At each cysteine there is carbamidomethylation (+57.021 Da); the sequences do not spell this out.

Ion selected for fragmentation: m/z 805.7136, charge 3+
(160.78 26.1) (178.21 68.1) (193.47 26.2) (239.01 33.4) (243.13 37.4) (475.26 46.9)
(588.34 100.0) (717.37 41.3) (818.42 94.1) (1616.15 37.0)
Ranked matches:
#1 LEVHTISDDSNSNGQTEIDNVK [toss-up, 60%]
#2 something else [toss-up, 40%]
Measured neutral mass: 2414.119 Da
Annotation: b2 at 243.13; y4 at 475.26; y5 at 588.34; y6 at 717.37; y7 at 818.42

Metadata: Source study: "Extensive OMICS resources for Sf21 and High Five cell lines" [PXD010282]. Species in the dataset: Spodoptera frugiperda and Trichoplusia ni. Sample details: strain: High Five; material: cells; extract: tryptic peptides, high pH reversed-phase prefractionated; method: MaxQuant Andromeda peak list, HCD FTMS. Cleavage enzyme: trypsin. Fragment m/z values are singly charged equivalents where a charge could be assigned, and as recorded otherwise.